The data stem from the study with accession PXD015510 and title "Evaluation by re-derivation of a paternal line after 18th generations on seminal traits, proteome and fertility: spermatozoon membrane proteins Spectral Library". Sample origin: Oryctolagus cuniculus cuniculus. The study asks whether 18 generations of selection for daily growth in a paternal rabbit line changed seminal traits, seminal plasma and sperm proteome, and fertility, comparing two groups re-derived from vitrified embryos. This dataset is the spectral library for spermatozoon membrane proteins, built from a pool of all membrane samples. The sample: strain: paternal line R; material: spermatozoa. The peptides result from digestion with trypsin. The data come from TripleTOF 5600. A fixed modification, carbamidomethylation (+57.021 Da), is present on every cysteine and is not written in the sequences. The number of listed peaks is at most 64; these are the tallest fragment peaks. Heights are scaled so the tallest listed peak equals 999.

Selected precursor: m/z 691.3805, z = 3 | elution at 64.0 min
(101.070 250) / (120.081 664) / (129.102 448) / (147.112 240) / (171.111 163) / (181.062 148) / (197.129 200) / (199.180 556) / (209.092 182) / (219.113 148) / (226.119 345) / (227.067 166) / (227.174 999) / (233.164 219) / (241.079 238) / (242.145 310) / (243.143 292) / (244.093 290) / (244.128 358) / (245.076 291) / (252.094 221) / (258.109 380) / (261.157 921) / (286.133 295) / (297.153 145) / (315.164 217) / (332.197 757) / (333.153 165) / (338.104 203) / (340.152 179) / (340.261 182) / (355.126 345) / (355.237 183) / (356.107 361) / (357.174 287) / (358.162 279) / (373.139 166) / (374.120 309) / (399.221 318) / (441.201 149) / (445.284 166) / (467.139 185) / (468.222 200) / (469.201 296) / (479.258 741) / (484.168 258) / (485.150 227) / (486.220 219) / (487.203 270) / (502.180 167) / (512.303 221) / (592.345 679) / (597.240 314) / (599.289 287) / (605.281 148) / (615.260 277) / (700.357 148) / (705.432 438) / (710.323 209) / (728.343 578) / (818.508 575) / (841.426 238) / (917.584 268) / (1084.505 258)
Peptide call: ILQEDELQDAVLLLFANK
Chance of being right: 0.99
Alternatives: none found
Modifications: none | Precursor mass error: -0.2 ppm | Bonds covered: 13 of 17 | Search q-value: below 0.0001 | Source protein: ADP ribosylation factor 4 (ARF4, A0A5F9DUZ2) | Protein positions: 110-127 | Taxon: Oryctolagus cuniculus | Order not fixed by the main ion series: E4-E6, Q8-D9
Marked peaks: 227.174 b2, 261.157 y2, 332.197 y3, 479.258 y4, 592.345 y5, 120.081 imm F, 728.343 b6, 818.508 y7, 199.180 a2, 129.102 y1-H2O, 705.432 y6, 258.109 internal QE, 356.107 internal EDE-H2O, 244.128 y2-NH3, 399.221 internal DAVL, 374.120 internal EDE, 243.143 y2-H2O, 245.076 internal ED, 244.093 internal QD, 357.174 internal LQD, 358.162 internal DEL, 487.203 internal EDEL, 917.584 y8, 1084.505 b9, 101.070 imm Q, 147.112 y1, 841.426 b7, 486.220 internal LQED, 315.164 y3-NH3, 710.323 b6-H2O, 355.237 b3, 340.261 internal LLL, 340.152 internal DEL-H2O, 502.180 internal QEDE, 227.067 internal ED-H2O, 333.153 internal FAN, 171.111 internal AV, 219.113 internal FA